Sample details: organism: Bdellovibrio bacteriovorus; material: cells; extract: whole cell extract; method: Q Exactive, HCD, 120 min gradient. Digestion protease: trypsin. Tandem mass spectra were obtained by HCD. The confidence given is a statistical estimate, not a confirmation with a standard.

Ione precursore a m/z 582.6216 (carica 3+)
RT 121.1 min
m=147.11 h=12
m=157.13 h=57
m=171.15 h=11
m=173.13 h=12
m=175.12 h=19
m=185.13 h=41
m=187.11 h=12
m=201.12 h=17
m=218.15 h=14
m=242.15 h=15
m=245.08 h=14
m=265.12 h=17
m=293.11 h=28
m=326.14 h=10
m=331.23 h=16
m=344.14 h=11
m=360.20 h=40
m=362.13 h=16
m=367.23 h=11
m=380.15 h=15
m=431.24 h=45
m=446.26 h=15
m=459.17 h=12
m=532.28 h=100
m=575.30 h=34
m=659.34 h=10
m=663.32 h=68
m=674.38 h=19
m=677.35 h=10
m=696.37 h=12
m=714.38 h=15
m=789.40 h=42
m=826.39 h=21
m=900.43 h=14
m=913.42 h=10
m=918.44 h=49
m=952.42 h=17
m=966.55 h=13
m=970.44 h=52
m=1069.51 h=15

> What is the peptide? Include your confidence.
AIYESLVGSYMTAGQR - almost certain

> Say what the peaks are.
157.13	a2
173.13	int(SL-28)
175.12	y1
185.13	b2
201.12	int(SL)
265.12	int(YE-28)
293.11	int(YE)
360.20	y3
362.13	int(YES-18)
380.15	int(YES)
431.24	y4
532.28	y5
659.34	b6-18
663.32	y6
677.35	b6
826.39	y7
913.42	y8
970.44	y9
1069.51	y10

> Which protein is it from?
N-succinylglutamate 5-semialdehyde dehydrogenase (B9G79_17635, A0A1Z3NCT5, Bdellovibrio bacteriovorus), residues 275 to 290.

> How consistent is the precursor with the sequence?
With a calculated m/z of 582.6224, the error comes to -1.4 ppm.

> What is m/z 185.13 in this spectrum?
The identity of the m/z 185.13 peak is b2: the first 2 residues (AI), charge 1+.

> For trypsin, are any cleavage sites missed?
No site was missed.